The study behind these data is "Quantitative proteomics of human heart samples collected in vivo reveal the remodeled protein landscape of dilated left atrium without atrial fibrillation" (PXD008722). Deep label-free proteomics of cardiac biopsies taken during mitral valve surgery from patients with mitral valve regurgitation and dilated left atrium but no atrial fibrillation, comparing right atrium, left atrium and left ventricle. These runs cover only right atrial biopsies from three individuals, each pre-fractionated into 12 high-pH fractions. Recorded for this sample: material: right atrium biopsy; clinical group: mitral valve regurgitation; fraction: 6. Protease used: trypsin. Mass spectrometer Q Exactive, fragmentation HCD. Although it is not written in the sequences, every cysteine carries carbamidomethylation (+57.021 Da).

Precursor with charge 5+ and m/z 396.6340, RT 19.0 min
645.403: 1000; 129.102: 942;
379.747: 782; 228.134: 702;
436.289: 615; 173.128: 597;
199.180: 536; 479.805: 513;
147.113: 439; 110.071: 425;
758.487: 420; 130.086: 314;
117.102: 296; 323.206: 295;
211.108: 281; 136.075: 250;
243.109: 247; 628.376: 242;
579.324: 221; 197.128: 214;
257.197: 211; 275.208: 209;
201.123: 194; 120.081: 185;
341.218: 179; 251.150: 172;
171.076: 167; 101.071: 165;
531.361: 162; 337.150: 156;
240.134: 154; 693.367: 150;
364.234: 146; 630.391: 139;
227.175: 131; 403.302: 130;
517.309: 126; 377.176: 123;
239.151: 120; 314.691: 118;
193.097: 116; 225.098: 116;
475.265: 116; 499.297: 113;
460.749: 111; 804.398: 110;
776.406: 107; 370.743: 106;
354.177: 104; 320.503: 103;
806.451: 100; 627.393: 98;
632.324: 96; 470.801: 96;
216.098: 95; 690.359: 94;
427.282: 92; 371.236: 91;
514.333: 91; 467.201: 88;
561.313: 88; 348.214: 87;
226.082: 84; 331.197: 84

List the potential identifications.
VQLLHSQNTSLINQKKK (99%)

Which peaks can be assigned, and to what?
147.113 (y1), 275.208 (y2), 403.302 (y3), 531.361 (y4), 645.403 (y5), 323.206 (y5++), 758.487 (y6), 379.747 (y6++), 436.289 (y7++), 479.805 (y8++), 228.134 (b2), 341.218 (b3), 806.451 (b7), 460.749 (b8++), 129.102 (y1-H2O), 130.086 (y1-NH3), 257.197 (y2-H2O), 514.333 (y4-NH3), 628.376 (y5-NH3), 314.691 (y5-NH3++), 371.236 (y6-NH3++), 470.801 (y8-H2O++), 211.108 (b2-NH3), 173.128 (int SL-CO), 199.180 (int LL-CO), 201.123 (int SL), 216.098 (int SQ), 225.098 (int HS), 227.175 (int LL), 243.109 (int QN), 251.150 (int LH), 364.234 (int LLH), 467.201 (int HSQN), 499.297 (int NQKK), 101.071 (imm. Q), 110.071 (imm. H)

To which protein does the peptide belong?
Myosin-6 (MYH6, P13533), residues 1715 to 1731 (not unique: other genes encoding it, 1).

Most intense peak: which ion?
You are looking at y5 at m/z 645.403, which corresponds to the last 5 residues (NQKKK), charge 1+.

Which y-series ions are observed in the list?
y1, y2, y3, y4, y5, y6, y7 and y8.

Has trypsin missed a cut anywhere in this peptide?
Yes, 2: after K15 and K16.